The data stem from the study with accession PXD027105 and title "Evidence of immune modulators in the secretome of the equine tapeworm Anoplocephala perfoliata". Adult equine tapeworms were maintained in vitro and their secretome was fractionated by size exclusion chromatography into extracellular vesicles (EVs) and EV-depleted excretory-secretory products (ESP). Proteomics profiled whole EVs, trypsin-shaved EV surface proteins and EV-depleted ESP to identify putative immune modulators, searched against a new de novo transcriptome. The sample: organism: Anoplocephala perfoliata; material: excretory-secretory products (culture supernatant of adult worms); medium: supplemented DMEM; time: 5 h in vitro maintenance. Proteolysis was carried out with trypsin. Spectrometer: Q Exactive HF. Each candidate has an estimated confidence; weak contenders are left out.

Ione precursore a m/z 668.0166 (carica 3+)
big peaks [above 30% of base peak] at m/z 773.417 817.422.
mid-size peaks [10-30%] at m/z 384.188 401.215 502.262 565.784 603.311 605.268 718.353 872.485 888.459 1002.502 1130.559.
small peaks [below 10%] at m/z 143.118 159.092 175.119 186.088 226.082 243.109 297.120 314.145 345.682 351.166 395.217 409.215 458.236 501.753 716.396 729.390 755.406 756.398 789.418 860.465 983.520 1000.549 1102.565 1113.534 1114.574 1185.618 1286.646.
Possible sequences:
* ADRFDLVANQVGLTTPER - 70%
* GERFDIVANQVGLTTPER - 30%
More than one peptide fits the precursor and some of the fragments.
Annotation for the first candidate: 175.12 [y1], 186.09 [internal AN], 243.11 [internal NQ], 314.15 [internal ANQ], 351.17 [b6-17^2+], 384.19 [y3-17], 401.22 [y3], 409.22 [b7^2+], 501.75 [b9^2+], 502.26 [y4], 565.78 [b10^2+], 603.31 [y5], 605.27 [b5], 716.40 [y6], 718.35 [b6], 755.41 [y7-18], 773.42 [y7], 817.42 [b7], 860.47 [a8], 872.49 [y8], 888.46 [b8], 983.52 [y9-17], 1000.55 [y9], 1002.50 [b9], 1102.57 [a10], 1113.53 [b10-17], 1130.56 [b10], 1185.62 [y11], 1286.65 [b12]